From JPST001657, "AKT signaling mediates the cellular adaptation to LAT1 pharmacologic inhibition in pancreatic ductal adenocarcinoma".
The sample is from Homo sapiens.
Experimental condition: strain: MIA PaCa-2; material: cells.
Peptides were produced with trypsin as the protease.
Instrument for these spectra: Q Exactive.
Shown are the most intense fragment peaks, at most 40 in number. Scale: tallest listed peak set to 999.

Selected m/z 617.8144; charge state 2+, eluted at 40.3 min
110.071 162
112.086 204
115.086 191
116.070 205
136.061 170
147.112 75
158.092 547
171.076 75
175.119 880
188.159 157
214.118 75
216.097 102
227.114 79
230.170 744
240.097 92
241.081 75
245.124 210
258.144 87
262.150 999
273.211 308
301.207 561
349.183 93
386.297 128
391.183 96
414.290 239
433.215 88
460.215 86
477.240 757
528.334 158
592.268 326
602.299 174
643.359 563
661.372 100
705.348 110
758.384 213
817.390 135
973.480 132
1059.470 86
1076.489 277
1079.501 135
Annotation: 112.086 [imm R-NH3] | 158.092 [y_1-NH3] | 175.119 [y_1] | 216.097 [internal TN] | 230.170 [cleaved tag] | 245.124 [y_2-NH3] | 262.150 [y_2] | 273.211 [a_1] | 301.207 [b_1] | 386.297 [a_2] | 414.290 [b_2] | 460.215 [y_4-NH3] | 477.240 [y_4] | 528.334 [b_3] | 592.268 [y_5] | 643.359 [b_4] | 758.384 [b_5] | 973.480 [b_7]
Leading candidate: [+229.1629]-AINDN[+0.9840]TNSR
Posterior probability: 0.98
Formula: C46[13C]4H84N15[15N]O20
Monoisotopic mass: 1233.6152 Da
Protein match: Transmembrane emp24 domain-containing protein 2 (TMED2, Q15363)
Position in protein: 160-168
Observed mass: 1233.614 Da